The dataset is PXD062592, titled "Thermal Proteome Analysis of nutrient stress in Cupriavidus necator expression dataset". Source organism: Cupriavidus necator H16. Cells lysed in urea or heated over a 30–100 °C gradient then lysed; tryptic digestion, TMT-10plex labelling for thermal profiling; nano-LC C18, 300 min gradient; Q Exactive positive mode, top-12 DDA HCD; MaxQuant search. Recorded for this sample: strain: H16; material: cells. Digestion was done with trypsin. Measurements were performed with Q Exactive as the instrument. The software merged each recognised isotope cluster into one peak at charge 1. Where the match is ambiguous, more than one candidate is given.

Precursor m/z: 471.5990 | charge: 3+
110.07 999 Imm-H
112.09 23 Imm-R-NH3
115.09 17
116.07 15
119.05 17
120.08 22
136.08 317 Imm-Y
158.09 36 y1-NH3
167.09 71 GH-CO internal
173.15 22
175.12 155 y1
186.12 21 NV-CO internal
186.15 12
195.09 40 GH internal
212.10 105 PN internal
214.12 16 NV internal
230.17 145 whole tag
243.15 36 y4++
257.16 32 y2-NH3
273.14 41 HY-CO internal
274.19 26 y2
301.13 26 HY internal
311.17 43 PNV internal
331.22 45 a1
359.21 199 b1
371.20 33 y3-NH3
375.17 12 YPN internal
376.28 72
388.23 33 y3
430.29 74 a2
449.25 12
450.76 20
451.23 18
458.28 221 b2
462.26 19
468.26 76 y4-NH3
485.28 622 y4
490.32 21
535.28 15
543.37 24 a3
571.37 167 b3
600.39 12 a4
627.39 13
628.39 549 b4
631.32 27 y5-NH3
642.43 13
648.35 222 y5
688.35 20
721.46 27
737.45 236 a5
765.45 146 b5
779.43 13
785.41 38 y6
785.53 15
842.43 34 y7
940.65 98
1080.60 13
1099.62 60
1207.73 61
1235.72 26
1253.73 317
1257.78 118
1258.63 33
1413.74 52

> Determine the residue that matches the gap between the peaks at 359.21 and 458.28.
Taking the difference yields 99.07, in agreement with valine (V), residue mass 99.07.

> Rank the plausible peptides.
- (tmt)-EVLGHYPNVR	99%

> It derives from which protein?
Phosphopantetheine adenylyltransferase (coaD, Q0KEQ3), residues 56 to 65.

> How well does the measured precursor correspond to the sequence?
Taking 471.5998 as the calculated m/z, the error equals -1.6 ppm.

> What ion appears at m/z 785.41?
m/z 785.41, ion y6, the last 6 residues (HYPNVR), charge 1+.